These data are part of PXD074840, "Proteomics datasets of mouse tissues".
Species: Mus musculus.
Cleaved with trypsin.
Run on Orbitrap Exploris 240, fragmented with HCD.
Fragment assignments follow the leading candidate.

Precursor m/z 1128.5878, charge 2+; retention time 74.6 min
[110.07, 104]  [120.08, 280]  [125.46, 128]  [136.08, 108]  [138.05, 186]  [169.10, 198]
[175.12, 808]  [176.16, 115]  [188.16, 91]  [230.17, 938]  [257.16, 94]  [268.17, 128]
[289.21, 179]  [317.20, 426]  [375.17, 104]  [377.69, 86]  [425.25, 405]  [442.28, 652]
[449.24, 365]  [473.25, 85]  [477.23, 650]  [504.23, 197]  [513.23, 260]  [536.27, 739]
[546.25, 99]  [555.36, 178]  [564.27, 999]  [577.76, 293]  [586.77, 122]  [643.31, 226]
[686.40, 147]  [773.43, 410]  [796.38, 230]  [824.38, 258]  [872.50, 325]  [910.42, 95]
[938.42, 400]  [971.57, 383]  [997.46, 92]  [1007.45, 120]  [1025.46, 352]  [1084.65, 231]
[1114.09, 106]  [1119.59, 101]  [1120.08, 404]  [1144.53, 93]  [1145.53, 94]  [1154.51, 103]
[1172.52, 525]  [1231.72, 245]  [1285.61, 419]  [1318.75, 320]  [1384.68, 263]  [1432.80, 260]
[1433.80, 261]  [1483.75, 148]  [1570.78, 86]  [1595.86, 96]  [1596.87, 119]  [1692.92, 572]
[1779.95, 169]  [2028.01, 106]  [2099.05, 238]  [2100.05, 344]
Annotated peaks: y1 +R (175.12), y4 +PAV (442.28), y5 +L (555.36), y6 +M (686.40), y7 +S (773.43), y8 +V (872.50), y9 +V (971.57), y10 +I (1084.65), y11 +F (1231.72), y12 +S (1318.75), y13 +N (1432.80), y14 +Y (1595.86), y15 +P (1692.92), y16 +S (1779.95), b1 +(+229.16)-S (317.20), b2 +C(+57.02) (477.23), b3 +S (564.27), b5 +PY (824.38), b6 +N (938.42), b7 +S (1025.46), b8 +F (1172.52), b9 +I (1285.61), b10 +V (1384.68), b11 +V (1483.75), b12 +S (1570.78), y2-NH3 (257.16), y4-NH3 (425.25), b3-H2O (546.25), b4-H2O (643.31), b7-H2O (1007.45), b8-H2O (1154.51), a1 (289.21), a2 (449.24), a3 (536.27), a5 (796.38), a6 (910.42), a7 (997.46), a8 (1144.53), prec-H2O^2+ (1119.59), prec-NH3^2+ (1120.08), int PA (169.10), int PAV (268.17), int PYN (375.17), F immonium (120.08), Y immonium (136.08), cleaved tag (230.17), a8 isotope (1145.53), y13 isotope (1433.80), y14 isotope (1596.87)
Possible peptides:
1. (+229.16)-SC(+57.02)SPYNSFIVVSMLPAVR (confidence 99%)
Calculated mass: 2255.1645 Da
Error: -1.5 ppm
Intensity explained: 86%
Protein: Low-density lipoprotein receptor-related protein 2 (Lrp2, A2ARV4)
Protein's organism: Mus musculus
Precursor neutral mass: 2255.161 Da
Order taken from the database: P15-V17